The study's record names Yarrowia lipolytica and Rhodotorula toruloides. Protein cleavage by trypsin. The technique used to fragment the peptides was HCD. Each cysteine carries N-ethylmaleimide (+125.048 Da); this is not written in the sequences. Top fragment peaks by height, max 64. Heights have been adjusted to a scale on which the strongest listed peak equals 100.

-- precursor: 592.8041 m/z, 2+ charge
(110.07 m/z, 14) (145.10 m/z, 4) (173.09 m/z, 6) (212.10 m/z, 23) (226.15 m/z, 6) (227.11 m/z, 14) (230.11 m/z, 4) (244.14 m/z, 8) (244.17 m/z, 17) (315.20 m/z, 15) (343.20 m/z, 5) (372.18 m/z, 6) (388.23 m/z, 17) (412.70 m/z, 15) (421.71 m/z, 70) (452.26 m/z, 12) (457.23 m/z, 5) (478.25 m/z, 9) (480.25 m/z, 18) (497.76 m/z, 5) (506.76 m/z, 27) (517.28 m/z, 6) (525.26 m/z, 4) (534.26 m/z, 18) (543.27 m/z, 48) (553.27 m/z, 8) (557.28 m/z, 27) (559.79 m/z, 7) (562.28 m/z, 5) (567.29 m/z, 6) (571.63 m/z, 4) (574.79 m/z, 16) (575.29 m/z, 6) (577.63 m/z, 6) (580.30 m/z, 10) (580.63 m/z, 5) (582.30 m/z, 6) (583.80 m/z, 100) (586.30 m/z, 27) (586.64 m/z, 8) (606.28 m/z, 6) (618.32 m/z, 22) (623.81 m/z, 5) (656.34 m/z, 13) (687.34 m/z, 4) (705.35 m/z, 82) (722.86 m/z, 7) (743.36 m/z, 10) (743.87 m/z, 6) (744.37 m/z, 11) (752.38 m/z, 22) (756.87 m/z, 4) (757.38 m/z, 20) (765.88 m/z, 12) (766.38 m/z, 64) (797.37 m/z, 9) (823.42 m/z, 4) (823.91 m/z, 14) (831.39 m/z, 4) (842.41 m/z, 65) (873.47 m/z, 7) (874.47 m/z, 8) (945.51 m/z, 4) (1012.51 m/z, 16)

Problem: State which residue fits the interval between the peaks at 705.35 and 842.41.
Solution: Delta = 137.06; match: histidine (H) (residue mass 137.06).

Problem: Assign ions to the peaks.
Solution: 388.23 [y3]; 517.28 [y4]; 618.32 [y5]; 705.35 [y6]; 842.41 [y7]; 421.71 [y7^2+]; 478.25 [y8^2+]; 1012.51 [y9]; 506.76 [y9^2+]; 557.28 [y10^2+]; 173.09 [b2]; 230.11 [b3]; 343.20 [b4]; 480.25 [b5]; 567.29 [b6]; 797.37 [b8]; 534.26 [b10^2+]; 687.34 [y6-H2O]; 412.70 [y7-H2O^2+]; 497.76 [y9-H2O^2+]; 212.10 [b3-H2O]; 525.26 [b10-H2O^2+]; 145.10 [a2]; 315.20 [a4]; 452.26 [a5]; 583.80 [precursor-H2O^2+]; 110.07 [imm. H]

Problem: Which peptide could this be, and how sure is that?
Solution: ATGLHSTENRV
Confidence: 99%

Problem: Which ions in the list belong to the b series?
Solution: b2, b3, b4, b5, b6, b8 and b10.

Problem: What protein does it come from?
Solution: Uncharacterized protein (FGENESH: predicted gene_3.498, A0A0K3CG64, Rhodotorula toruloides), residues 219 to 229.

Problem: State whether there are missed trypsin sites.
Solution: The peptide has 1, after R10.